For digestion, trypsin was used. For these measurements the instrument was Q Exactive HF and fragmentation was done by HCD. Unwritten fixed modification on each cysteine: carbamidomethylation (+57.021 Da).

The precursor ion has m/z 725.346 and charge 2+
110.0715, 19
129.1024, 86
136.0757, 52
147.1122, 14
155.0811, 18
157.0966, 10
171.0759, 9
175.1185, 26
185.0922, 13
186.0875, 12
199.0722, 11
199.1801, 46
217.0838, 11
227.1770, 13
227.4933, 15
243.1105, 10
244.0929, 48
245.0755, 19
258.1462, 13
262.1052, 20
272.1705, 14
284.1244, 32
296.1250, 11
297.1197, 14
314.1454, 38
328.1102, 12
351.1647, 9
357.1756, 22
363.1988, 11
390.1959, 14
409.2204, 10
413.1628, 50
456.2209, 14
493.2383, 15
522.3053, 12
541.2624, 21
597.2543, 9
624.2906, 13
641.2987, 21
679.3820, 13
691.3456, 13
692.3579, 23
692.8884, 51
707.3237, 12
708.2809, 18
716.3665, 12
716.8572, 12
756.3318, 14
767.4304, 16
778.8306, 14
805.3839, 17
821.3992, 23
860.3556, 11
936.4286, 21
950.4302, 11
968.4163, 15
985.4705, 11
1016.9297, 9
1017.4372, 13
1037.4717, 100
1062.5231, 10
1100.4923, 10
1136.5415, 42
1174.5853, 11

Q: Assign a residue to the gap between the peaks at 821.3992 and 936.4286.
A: Taking the difference yields 115.0294, in agreement with aspartate (D), residue mass 115.0269.

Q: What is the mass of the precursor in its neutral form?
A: 1448.677 Da, found by subtracting 1.00728 from the m/z and multiplying the difference by 2.

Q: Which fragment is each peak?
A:
  175.1185 y1
  186.0875 b2
  297.1197 b3-NH3
  314.1454 b3
  363.1988 y3
  624.2906 y11-NH3 2+
  692.3579 y6
  821.3992 y7
  936.4286 y8
  1037.4717 y9
  1136.5415 y10

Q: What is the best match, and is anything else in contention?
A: ANQVTDESLESTR
How sure: 99%